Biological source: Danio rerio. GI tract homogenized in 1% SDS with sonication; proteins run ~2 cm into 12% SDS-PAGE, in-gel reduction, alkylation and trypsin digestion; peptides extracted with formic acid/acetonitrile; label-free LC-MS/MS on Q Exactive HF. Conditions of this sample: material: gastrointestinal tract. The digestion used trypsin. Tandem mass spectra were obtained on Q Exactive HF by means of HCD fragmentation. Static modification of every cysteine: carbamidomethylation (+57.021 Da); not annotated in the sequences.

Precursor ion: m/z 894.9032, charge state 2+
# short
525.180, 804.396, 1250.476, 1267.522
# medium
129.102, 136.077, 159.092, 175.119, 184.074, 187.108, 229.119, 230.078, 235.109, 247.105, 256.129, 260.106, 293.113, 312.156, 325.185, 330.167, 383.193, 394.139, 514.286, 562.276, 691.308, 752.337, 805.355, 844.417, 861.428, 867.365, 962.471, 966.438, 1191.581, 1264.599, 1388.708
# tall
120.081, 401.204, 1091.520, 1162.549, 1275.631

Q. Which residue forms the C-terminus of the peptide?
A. Asparagine (N).

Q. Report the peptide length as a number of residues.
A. It contains 15 residues.

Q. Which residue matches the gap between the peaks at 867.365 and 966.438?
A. Observed 99.073, residue mass 99.068, matched to valine (V).

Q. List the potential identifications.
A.
1) VSSFTDWVDKVMM(ox)NN: 0.95

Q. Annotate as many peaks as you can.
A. 247.105 [y2], 394.139 [y3], 525.180 [y4], 752.337 [y6], 867.365 [y7], 966.438 [y8], 1267.522 [y10], 187.108 [b2], 1264.599 [b11], 230.078 [y2-17], 256.129 [b3-18], 805.355 [b7-18], 120.081 [F immonium], 159.092 [W immonium]

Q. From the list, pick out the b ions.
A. b2 and b11.

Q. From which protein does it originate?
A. Elastase 3-like (ela3l, A2BGP5), residues 255 to 269.

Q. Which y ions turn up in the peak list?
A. y2, y3, y4, y6, y7, y8 and y10.

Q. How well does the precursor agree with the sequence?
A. Against the calculated m/z of 894.9002, the error is +3.3 ppm.